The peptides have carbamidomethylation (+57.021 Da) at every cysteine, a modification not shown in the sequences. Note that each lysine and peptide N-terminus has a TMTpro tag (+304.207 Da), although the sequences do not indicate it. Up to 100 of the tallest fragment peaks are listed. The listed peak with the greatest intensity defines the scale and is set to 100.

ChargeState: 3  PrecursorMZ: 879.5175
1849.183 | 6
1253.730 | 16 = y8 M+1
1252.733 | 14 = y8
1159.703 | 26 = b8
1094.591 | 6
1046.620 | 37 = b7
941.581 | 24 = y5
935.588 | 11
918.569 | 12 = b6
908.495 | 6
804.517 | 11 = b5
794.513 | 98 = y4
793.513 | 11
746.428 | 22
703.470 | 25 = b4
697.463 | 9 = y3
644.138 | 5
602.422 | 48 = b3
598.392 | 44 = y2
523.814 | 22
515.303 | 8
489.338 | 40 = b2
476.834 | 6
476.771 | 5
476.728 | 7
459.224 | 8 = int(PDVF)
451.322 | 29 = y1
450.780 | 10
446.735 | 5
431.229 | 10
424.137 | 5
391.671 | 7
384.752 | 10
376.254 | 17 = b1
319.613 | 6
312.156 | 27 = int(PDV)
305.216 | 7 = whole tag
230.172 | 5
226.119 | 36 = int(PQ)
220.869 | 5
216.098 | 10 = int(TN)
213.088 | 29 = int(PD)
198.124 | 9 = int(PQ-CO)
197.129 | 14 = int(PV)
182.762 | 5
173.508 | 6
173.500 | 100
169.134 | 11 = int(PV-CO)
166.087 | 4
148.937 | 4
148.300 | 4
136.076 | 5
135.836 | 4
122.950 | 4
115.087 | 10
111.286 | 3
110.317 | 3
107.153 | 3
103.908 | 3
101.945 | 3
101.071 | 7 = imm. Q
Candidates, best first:
* ALLTTNQLPQPDVFPVFK	99%
PTMs: only the fixed ones
Formula: C112[13C]14H200N24[15N]4O32
Calculated mass: 2635.5235 Da
Mass error: +2.7 ppm
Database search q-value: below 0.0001
Organism: Mus musculus
Precursor neutral mass: 2635.531 Da
Order taken from the database: P9-Q10, P11-V13

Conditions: This one is from Mus musculus. Digestion of the proteins employed trypsin. Tandem mass spectra were obtained on Orbitrap Fusion by means of HCD fragmentation.